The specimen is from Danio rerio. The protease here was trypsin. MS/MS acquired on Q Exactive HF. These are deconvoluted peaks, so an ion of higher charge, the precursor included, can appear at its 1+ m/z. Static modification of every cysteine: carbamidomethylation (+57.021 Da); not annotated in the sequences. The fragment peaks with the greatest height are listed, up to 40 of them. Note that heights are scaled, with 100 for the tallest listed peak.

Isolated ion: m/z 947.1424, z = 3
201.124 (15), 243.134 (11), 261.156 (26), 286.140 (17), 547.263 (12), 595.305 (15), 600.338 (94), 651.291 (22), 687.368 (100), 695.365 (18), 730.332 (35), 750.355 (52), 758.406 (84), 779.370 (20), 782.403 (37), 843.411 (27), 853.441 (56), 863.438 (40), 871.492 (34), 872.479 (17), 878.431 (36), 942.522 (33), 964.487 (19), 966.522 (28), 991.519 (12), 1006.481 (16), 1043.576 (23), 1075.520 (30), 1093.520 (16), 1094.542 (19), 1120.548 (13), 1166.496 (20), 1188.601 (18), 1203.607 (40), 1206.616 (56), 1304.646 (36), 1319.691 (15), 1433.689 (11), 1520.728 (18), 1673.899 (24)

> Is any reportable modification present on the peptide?
None to report.

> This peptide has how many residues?
The peptide has 26 residues.

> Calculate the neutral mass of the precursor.
2838.405 Da, the result of (m/z minus 1.00728) times 3.

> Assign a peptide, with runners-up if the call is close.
{"EHQNAAVLTELLSETCTALASPLENK": "firm"}

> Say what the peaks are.
  201.124 int(LS)
  243.134 int(EL)
  261.156 y2
  547.263 b10(2+)
  595.305 b11-NH3(2+)
  600.338 y5
  651.291 b6
  687.368 y6
  750.355 b7
  758.406 y7
  863.438 b8
  871.492 y8
  942.522 y9
  964.487 b9
  1043.576 y10
  1075.520 b10-H2O
  1093.520 b10
  1120.548 b21(2+)
  1188.601 b11-H2O
  1203.607 y11
  1206.616 b11
  1304.646 y12
  1319.691 b12
  1433.689 y13
  1520.728 y14